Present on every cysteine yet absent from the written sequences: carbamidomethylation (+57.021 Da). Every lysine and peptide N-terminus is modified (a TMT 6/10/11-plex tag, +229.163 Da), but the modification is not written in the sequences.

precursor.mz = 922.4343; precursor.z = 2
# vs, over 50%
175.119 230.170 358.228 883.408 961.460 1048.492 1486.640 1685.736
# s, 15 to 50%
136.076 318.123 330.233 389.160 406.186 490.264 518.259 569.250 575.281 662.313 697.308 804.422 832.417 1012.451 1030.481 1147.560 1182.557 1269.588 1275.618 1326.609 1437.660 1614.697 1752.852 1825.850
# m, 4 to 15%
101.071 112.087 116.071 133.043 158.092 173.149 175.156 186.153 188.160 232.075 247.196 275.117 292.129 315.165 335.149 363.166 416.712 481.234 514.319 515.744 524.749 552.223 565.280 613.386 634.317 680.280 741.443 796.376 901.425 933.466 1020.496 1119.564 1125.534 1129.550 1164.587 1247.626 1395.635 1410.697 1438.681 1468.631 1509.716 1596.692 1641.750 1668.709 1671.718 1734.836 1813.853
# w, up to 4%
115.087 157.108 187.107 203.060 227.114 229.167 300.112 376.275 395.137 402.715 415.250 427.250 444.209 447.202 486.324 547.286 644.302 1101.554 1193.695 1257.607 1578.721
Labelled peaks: 175.119 (y1) | 335.149 (y2) | 406.186 (y3) | 569.250 (y4) | 697.308 (y5) | 796.376 (y6) | 883.408 (y7) | 1012.451 (y8) | 1125.534 (y9) | 1182.557 (y10) | 1269.588 (y11) | 1326.609 (y12) | 1486.640 (y13) | 358.228 (b1) | 518.259 (b2) | 575.281 (b3) | 662.313 (b4) | 832.417 (b6) | 961.460 (b7) | 1048.492 (b8) | 1147.560 (b9) | 1275.618 (b10) | 1438.681 (b11) | 1509.716 (b12) | 157.108 (y1-H2O) | 158.092 (y1-NH3) | 318.123 (y2-NH3) | 389.160 (y3-NH3) | 552.223 (y4-NH3) | 680.280 (y5-NH3) | 1468.631 (y13-H2O) | 644.302 (b4-H2O) | 1030.481 (b8-H2O) | 1129.550 (b9-H2O) | 1257.607 (b10-H2O) | 330.233 (a1) | 490.264 (a2) | 547.286 (a3) | 634.317 (a4) | 804.422 (a6) | 933.466 (a7) | 1020.496 (a8) | 1119.564 (a9) | 1247.626 (a10) | 187.107 (internal SV) | 232.075 (internal AC) | 292.129 (internal QY) | 315.165 (internal SVQ) | 363.166 (internal QYA) | 395.137 (internal YAC) | 444.209 (internal ESVQ) | 101.071 (imm(Q)) | 112.087 (imm(R-NH3)) | 133.043 (imm(C(cam))) | 136.076 (imm(Y)) | 230.170 (cleaved tag)
ID: QCGSGLESVQYACR
Confidence in the match: high, 99%
Mods: only the fixed ones | Error: -0.8 ppm | Share of listed intensity explained: 75% | From protein: Putative acetyl-CoA C-acetyltransferase VraB (vraB, Q7A2W9) | Organism: Staphylococcus aureus | Measured neutral mass: 1842.854 Da | Stretches of unproven order: none

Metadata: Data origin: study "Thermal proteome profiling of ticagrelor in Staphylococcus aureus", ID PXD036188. Species: Staphylococcus aureus. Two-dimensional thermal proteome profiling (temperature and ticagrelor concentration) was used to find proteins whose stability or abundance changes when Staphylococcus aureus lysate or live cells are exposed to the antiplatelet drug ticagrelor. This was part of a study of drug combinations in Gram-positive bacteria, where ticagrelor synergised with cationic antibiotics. The protease here was trypsin. Recorded on Q Exactive.